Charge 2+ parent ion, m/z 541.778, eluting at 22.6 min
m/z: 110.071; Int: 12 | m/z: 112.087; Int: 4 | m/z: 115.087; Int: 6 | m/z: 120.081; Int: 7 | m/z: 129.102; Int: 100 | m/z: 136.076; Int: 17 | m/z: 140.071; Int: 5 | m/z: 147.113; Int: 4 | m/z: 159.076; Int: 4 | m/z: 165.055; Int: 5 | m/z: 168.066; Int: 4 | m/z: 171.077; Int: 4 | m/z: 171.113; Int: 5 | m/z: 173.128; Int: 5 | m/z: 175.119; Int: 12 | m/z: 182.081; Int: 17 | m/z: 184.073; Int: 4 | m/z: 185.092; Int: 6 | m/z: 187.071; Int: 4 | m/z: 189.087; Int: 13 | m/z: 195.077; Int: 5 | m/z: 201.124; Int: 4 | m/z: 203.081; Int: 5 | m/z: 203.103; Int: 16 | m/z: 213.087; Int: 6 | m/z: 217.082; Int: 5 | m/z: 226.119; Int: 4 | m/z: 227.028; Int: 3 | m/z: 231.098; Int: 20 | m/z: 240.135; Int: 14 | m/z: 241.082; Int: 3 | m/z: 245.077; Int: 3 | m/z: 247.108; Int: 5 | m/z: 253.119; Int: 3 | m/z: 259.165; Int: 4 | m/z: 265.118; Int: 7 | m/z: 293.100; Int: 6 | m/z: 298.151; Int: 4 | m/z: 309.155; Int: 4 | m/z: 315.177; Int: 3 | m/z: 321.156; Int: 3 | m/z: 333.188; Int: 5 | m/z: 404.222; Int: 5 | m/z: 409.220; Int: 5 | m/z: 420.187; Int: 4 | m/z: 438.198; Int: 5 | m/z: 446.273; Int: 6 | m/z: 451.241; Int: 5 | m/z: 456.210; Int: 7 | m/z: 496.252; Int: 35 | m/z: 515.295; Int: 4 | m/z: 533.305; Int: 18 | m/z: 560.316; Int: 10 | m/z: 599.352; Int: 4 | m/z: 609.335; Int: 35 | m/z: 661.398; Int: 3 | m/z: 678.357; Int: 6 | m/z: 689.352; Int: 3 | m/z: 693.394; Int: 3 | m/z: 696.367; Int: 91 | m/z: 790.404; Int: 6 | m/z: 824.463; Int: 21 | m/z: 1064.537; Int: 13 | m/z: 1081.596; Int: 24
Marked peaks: 182.081 y1 +Y | 409.220 y3 +AR | 496.252 y4 +S | 609.335 y5 +I | 696.367 y6 +S | 824.463 y7 +K | 451.241 b8(2+) | 321.156 y2-17 | 678.357 y6-18 | 404.222 y7-17(2+) | 241.082 b2-18 | 456.210 b4-18 | 231.098 a2 | 315.177 internal-SAR | 112.087 Imm-R-17 | 136.076 Imm-Y
Proposed sequence: EEKSISARY
Confidence in the match: 99%
Also possible: none close
Calculated monoisotopic mass: 1081.5404 Da
Intensity explained: 41%
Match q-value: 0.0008
Observed mass: 1081.541 Da

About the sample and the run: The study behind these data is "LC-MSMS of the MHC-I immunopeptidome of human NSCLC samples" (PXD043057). The biological material was derived from Homo sapiens. Recorded for this sample: material: lung tumor tissue; clinical group: non-small cell lung carcinoma; extract: MHC class I immunoprecipitation (W6/32), eluted peptides. No protease step here; the peptides were measured undigested. Note that the instrument was orbitrap.